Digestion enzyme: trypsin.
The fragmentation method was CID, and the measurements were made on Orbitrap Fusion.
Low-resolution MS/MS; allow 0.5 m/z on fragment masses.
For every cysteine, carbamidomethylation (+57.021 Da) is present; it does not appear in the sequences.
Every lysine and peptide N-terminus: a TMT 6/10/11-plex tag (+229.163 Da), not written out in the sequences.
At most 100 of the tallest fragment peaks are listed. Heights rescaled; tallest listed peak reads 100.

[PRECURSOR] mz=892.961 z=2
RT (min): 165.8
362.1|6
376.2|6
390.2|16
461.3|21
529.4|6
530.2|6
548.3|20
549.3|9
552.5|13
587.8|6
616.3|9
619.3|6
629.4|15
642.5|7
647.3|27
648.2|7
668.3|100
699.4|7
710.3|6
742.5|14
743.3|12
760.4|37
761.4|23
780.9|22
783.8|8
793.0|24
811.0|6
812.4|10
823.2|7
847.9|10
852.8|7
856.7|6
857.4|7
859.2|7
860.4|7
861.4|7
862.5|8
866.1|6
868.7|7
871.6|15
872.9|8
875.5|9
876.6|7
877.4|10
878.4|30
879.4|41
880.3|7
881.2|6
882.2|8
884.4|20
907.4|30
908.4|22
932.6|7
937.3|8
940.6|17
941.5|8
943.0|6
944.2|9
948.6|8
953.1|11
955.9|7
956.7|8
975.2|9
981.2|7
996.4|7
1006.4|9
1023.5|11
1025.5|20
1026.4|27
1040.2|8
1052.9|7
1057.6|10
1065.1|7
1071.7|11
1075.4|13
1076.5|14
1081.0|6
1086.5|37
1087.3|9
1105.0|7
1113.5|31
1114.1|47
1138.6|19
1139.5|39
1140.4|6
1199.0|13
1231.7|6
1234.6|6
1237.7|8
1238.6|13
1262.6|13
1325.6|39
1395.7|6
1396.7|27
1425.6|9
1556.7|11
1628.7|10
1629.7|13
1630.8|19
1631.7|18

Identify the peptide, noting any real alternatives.
- CASVIFPAWYWR	almost certain

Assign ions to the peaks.
- a6, 879.4
- b5, 760.4
- y6, 878.4
- b6, 907.4
- b4, 647.3
- a10, 1396.7
- b5 M+1, 761.4
- b6 M+1, 908.4
- b2, 461.3
- b3, 548.3
- y7, 1025.5
- y8, 1138.6
- b1, 390.2
- b4-H2O, 629.4
- b8-H2O, 1057.6
- b3 M+1, 549.3
- y9, 1237.7
- b4 M+1, 648.2
- y6-NH3, 861.4
- y6-H2O, 860.4
- y11, 1395.7
- a1, 362.1
- y4, 710.3

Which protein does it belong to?
Mas-related G-protein coupled receptor member F (MRGPRF, Q96AM1), residues 142 to 153.

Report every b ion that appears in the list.
b1, b2, b3, b4, b5 and b6.